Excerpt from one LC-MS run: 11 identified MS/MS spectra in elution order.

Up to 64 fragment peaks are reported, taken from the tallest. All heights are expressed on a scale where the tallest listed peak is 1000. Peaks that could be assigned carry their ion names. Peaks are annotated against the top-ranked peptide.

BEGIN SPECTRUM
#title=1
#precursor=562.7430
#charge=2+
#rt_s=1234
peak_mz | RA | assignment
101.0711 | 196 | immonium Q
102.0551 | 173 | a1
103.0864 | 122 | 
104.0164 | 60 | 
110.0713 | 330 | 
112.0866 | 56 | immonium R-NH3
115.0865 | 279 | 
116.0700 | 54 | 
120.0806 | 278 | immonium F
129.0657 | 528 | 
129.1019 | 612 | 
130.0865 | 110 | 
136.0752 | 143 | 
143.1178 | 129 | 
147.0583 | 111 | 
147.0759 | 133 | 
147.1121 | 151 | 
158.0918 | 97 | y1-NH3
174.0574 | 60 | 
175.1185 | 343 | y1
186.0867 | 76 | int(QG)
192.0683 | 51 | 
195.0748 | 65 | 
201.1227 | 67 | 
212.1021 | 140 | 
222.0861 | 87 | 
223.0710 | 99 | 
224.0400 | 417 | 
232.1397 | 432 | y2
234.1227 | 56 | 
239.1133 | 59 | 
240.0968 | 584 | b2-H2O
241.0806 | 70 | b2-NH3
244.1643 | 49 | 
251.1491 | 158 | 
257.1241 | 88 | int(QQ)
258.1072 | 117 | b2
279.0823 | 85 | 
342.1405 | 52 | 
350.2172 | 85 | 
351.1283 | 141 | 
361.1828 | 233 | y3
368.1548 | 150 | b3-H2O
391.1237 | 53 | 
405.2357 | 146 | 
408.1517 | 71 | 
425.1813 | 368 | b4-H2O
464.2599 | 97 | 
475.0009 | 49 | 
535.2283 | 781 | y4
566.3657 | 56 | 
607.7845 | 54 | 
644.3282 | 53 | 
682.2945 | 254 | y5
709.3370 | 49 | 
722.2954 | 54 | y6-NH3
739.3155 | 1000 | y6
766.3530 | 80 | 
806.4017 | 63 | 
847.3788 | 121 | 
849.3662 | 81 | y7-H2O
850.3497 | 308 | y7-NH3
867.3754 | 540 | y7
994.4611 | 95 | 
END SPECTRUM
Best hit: EQQGFC[+71.0371]EGR
Est. probability: 0.90

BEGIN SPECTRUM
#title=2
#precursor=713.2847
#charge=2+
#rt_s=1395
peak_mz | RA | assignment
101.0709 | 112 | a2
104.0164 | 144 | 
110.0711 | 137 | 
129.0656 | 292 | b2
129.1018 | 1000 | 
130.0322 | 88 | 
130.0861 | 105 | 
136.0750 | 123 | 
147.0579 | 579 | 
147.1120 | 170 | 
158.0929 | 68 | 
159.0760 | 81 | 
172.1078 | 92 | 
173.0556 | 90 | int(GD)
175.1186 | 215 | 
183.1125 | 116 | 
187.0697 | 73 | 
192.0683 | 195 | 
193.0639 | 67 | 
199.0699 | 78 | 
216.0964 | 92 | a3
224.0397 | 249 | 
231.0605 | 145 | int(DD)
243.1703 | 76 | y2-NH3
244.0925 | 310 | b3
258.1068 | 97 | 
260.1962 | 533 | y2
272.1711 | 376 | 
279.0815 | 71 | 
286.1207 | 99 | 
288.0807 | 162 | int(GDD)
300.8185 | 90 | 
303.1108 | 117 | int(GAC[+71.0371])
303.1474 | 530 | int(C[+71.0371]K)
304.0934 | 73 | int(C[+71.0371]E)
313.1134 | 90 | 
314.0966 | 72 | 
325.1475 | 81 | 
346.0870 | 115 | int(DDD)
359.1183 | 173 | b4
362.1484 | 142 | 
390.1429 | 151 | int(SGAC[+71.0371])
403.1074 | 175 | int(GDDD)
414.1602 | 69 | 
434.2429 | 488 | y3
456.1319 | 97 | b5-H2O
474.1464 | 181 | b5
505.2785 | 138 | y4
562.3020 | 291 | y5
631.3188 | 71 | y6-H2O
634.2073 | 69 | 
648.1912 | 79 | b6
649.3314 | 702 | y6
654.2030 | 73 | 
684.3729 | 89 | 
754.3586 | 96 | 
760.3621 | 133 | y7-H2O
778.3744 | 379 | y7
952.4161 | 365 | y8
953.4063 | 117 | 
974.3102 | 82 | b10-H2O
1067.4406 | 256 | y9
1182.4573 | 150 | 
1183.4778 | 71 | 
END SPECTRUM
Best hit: AGDDDC[+71.0371]ESGAC[+71.0371]KI
Est. probability: 0.90

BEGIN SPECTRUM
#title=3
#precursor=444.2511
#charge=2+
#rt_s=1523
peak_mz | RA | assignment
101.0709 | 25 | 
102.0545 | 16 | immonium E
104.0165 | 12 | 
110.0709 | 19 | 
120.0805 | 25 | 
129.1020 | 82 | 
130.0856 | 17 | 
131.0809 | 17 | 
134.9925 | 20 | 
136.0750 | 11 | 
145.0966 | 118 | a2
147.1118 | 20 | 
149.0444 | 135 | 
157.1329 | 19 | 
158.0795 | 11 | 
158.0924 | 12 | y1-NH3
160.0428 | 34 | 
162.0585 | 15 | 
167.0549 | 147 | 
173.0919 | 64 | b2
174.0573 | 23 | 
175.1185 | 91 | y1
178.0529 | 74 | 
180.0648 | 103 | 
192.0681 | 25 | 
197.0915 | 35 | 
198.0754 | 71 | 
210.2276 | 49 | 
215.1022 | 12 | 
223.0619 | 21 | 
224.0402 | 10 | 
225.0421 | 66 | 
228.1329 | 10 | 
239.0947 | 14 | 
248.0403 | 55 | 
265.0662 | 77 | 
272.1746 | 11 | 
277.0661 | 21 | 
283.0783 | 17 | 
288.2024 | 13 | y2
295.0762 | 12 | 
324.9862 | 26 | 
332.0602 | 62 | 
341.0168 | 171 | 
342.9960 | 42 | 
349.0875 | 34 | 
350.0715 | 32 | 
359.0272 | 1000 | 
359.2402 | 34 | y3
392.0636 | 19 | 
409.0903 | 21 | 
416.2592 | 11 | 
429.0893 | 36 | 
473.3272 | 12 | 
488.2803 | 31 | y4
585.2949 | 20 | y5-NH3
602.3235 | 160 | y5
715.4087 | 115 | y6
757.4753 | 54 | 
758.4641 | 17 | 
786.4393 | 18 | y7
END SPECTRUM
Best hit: TAINEALR
Est. probability: 0.99
Theoretical neutral mass: 886.4872 Da
Cleavages seen: 7 of 7
Order taken from the database: none

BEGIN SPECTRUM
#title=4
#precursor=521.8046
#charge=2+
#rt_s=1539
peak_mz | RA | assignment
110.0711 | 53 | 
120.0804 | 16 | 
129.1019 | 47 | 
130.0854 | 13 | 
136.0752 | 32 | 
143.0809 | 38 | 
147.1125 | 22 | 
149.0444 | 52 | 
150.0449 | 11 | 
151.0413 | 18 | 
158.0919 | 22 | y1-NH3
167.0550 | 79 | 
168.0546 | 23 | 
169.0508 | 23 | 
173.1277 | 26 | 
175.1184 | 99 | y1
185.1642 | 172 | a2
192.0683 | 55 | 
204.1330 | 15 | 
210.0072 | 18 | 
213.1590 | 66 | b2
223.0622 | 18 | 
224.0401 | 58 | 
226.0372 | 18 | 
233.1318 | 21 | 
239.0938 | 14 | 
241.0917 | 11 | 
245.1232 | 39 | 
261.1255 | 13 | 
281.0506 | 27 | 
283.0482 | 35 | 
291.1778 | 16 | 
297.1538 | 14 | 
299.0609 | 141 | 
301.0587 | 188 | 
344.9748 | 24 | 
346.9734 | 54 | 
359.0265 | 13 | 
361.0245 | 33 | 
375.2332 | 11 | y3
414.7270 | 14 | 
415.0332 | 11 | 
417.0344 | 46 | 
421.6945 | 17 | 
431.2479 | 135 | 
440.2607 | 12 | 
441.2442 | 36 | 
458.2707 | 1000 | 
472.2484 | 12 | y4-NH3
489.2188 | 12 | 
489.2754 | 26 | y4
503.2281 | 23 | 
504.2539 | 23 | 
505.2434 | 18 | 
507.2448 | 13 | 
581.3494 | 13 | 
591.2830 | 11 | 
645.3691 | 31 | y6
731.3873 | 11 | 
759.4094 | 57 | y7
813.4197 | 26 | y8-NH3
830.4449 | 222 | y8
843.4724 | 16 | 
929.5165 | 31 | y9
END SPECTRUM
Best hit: IVANGVNSLR
Est. probability: 0.99
Theoretical neutral mass: 1041.5931 Da
Cleavages seen: 7 of 9
Order taken from the database: G5-V6, S8-L9

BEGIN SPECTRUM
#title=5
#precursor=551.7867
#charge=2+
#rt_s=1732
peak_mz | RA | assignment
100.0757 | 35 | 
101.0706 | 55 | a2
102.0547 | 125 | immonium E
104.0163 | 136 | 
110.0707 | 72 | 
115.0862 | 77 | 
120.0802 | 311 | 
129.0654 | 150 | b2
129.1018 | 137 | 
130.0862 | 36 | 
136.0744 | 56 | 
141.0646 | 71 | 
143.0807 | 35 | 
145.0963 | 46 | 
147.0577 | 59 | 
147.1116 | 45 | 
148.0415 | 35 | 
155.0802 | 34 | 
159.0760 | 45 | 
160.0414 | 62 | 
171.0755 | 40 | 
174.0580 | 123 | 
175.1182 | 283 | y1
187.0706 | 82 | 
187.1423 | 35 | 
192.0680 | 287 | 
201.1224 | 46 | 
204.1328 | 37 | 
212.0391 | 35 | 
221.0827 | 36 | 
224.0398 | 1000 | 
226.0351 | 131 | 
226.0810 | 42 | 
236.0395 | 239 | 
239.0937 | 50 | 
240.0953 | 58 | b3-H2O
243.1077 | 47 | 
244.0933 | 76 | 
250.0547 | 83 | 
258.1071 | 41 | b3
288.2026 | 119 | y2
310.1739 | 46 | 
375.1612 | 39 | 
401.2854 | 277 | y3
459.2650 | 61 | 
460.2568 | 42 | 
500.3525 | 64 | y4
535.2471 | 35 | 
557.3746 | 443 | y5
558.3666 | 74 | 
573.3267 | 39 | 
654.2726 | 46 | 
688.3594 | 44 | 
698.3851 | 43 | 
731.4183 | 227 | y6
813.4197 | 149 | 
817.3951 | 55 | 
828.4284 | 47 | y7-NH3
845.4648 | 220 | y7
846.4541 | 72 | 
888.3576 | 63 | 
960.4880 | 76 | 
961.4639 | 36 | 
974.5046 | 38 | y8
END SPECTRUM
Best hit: AGENC[+71.0371]GVLLR
Est. probability: 0.90

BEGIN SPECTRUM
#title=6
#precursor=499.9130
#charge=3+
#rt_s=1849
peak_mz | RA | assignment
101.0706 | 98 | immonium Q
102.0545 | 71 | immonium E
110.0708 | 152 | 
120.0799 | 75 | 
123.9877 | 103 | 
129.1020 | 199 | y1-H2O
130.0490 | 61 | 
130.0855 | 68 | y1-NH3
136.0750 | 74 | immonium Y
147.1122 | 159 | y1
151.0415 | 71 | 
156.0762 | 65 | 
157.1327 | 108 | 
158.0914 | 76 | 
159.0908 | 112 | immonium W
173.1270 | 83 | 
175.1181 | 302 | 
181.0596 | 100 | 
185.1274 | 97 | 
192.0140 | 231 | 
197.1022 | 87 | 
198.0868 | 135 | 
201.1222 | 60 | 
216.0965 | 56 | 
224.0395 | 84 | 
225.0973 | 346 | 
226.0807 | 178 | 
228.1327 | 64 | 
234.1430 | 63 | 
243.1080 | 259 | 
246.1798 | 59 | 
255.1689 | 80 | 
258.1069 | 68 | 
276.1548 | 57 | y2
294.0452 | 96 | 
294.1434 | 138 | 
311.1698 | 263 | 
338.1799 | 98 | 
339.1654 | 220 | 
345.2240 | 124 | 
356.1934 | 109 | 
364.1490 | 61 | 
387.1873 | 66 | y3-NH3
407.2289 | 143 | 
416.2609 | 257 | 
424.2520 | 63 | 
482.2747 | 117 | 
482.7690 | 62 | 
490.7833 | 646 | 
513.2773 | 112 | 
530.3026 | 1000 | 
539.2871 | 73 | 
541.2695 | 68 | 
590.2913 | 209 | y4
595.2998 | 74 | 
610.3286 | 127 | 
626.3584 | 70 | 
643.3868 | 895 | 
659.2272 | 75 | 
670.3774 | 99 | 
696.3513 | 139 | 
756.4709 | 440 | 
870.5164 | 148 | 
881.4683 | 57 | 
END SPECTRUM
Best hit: KTYADESLWQEK
Est. probability: 0.90
Theoretical neutral mass: 1496.7147 Da
Cleavages seen: 3 of 11
Order taken from the database: K1-L8, W9-Q10
Looks chimeric with: QNIINAGLR [z=2] - 175.1181 [y1], 243.1080 [b2], 345.2240 [y3], 356.1934 [b3], 416.2609 [y4], 530.3026 [y5], 643.3868 [y6], 756.4709 [y7], 870.5164 [y8]

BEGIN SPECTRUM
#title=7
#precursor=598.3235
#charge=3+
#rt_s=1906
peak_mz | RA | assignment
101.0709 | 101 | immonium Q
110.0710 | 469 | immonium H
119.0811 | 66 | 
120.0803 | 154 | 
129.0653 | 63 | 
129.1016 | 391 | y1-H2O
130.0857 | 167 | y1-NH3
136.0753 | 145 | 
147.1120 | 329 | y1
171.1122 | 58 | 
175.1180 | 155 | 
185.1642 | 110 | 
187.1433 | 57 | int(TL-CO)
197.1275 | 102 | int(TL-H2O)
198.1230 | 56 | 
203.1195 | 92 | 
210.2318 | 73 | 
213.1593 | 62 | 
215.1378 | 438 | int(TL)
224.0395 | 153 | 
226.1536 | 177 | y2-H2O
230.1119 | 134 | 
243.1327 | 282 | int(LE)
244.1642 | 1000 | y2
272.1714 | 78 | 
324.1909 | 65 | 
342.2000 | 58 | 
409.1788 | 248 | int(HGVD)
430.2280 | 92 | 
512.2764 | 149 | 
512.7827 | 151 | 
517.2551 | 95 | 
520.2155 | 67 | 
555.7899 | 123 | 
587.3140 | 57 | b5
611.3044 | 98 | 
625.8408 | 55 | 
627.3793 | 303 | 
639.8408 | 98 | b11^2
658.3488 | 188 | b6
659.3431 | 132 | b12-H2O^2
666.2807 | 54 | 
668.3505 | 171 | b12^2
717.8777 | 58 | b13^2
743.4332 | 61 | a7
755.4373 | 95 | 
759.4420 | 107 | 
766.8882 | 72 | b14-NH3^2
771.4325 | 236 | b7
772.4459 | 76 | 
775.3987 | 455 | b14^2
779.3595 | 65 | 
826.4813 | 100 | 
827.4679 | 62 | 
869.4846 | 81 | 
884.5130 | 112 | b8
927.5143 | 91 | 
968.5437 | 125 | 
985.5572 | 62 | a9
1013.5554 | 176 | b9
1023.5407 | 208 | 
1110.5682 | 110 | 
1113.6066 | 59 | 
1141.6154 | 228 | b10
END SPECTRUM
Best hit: SRETLALLEQHGVDPK
Est. probability: 0.98
Theoretical neutral mass: 1791.9479 Da
Cleavages seen: 11 of 15
Order taken from the database: S1-L5

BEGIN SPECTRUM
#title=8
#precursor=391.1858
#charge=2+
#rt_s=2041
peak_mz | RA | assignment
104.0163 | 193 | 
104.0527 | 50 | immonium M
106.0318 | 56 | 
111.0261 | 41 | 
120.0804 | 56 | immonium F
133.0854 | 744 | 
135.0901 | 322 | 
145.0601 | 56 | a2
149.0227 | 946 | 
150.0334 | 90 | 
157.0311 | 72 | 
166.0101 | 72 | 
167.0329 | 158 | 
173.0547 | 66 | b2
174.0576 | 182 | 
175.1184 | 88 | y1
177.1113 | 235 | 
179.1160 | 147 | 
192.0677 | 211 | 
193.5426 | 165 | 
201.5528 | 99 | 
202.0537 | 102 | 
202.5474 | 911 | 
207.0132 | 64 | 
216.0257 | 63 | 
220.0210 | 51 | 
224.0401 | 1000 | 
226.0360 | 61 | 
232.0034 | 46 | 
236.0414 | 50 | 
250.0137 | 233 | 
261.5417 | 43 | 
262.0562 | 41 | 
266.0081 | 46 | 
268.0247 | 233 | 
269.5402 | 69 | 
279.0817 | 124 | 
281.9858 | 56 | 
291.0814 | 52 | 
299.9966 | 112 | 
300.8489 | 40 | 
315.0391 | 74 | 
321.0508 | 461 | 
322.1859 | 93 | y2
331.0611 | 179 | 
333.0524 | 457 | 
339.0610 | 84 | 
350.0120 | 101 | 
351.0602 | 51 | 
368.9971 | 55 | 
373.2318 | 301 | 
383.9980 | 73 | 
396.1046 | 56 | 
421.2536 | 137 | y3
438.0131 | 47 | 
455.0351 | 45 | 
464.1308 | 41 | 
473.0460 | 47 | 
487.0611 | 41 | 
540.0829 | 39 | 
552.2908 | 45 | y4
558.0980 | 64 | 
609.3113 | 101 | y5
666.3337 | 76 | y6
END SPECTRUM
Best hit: DGGMVFR
Est. probability: 0.90
Theoretical neutral mass: 780.3589 Da
Cleavages seen: 6 of 6
Order taken from the database: none

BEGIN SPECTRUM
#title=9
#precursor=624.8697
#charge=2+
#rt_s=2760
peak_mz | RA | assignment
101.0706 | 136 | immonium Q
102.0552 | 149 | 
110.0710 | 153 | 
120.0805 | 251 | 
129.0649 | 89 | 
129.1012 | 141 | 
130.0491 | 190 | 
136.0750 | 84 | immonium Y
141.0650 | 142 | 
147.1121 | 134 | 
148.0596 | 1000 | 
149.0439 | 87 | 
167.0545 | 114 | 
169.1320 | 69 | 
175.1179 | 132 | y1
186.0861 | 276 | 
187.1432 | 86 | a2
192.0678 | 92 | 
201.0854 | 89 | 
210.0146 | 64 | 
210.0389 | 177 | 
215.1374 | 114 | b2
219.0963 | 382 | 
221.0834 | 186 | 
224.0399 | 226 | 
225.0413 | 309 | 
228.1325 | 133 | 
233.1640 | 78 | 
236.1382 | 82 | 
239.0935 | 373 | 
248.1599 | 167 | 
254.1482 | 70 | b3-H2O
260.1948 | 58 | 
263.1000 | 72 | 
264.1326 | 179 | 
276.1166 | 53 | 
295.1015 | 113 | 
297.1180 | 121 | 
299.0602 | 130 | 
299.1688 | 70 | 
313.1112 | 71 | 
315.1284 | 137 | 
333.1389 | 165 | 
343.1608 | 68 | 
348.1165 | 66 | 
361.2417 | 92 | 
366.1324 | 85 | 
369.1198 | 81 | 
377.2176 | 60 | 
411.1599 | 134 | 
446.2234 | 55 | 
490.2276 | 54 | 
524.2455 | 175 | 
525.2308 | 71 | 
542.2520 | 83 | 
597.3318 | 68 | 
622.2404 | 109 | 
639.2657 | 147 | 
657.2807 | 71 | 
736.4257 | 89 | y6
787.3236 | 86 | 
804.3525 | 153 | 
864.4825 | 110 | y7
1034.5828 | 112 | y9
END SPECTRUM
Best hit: ITGIQLATYIR
Est. probability: 0.90
Theoretical neutral mass: 1247.7238 Da
Cleavages seen: 4 of 10
Order taken from the database: I1-T2, G3-I4, L6-I10
Looks chimeric with: EGQNLDFIGGAE [z=2] - 148.0596 [y1], 219.0963 [y2], 276.1166 [y3], 315.1284 [b3], 333.1389 [y4], 542.2520 [b5]

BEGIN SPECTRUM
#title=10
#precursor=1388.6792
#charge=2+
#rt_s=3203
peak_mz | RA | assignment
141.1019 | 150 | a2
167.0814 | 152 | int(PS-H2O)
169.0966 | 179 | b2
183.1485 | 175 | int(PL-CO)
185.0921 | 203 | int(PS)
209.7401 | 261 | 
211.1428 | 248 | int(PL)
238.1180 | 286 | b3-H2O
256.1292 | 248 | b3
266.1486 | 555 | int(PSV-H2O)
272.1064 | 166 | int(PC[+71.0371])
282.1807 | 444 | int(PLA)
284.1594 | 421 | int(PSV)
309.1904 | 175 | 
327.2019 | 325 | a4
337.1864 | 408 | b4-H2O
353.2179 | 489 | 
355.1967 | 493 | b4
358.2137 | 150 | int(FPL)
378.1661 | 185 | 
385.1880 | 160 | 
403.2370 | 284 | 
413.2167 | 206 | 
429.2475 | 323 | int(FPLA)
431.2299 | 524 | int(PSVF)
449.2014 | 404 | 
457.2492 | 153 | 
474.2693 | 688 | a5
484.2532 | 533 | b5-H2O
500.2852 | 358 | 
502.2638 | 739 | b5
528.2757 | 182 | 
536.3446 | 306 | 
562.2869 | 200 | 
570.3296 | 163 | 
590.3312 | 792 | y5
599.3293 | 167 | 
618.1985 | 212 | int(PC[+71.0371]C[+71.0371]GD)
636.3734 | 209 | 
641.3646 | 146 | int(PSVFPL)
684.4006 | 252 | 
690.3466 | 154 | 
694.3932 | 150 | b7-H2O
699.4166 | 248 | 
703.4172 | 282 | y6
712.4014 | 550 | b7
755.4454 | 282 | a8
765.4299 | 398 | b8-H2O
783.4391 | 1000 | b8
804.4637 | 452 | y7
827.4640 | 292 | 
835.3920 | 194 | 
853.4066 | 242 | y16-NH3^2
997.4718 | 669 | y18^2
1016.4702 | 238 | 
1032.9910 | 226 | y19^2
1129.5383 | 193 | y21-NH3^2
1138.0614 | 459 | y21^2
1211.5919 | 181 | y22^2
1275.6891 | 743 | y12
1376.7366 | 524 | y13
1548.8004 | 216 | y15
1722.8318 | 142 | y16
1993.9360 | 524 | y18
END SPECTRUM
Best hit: APSVFPLAPC[+71.0371]C[+71.0371]GDTPSSTVTLGC[+71.0371]LVK
Est. probability: 0.90

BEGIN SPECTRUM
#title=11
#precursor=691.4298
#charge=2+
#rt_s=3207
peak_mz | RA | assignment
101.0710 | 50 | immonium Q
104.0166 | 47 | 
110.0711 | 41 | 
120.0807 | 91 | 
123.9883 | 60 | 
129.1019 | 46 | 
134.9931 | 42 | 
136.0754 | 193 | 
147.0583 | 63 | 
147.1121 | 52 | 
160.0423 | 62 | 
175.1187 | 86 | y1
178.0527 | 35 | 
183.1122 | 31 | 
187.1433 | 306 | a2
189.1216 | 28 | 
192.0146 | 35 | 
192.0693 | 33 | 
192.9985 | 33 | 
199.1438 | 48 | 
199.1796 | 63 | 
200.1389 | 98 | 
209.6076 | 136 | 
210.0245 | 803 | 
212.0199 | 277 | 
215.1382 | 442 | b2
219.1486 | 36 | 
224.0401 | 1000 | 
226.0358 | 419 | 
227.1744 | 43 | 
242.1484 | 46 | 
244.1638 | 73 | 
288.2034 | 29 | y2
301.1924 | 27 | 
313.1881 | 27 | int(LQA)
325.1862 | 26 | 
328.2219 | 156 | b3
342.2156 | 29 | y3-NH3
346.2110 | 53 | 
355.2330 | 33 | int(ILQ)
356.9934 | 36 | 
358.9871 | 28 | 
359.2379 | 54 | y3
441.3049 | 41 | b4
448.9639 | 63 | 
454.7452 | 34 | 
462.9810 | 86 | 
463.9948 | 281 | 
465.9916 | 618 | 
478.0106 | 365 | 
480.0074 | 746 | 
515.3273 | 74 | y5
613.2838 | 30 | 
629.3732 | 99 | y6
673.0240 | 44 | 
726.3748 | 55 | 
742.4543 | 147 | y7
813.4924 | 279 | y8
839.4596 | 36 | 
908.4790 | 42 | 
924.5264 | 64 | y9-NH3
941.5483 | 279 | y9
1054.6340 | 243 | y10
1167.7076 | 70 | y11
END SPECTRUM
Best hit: TLILQALNGVALR
Est. probability: 0.99
Theoretical neutral mass: 1380.8453 Da
Cleavages seen: 10 of 12
Order taken from the database: T1-L2, G9-V10

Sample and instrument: Proteolysis was carried out with trypsin. Source instrument: Q Exactive HF.